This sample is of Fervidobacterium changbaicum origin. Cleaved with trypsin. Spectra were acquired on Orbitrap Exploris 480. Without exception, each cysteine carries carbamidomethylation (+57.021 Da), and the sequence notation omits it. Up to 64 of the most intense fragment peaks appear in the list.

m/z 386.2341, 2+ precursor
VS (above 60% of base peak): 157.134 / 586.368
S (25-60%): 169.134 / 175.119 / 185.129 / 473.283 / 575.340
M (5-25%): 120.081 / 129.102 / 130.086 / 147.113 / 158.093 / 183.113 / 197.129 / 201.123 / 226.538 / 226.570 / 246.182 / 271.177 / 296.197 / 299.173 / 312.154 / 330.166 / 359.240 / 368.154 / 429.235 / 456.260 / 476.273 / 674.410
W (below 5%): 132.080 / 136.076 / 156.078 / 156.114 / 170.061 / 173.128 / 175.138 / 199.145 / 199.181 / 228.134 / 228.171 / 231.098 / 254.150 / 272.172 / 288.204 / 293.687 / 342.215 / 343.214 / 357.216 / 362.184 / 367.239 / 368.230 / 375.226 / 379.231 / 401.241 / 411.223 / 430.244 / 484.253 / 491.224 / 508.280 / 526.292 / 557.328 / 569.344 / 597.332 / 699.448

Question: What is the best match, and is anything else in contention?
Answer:
1. PVVTEVK | 99%

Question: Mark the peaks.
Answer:
y(1)-H2O: 129.10
y(1)-NH3: 130.09
y(1): 147.11
a(2): 169.13
b(2): 197.13
y(2)-H2O: 228.17
y(2): 246.18
b(3): 296.20
int. VTE-H2O: 312.15
int. VTE: 330.17
y(3)-H2O: 357.22
y(3): 375.23
b(4)-H2O: 379.23
int. VVTE: 429.24
y(4): 476.27
b(5)-H2O: 508.28
b(5): 526.29
y(5)-H2O: 557.33
y(5): 575.34
y(6): 674.41

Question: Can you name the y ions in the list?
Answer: y1, y2, y3, y4, y5 and y6.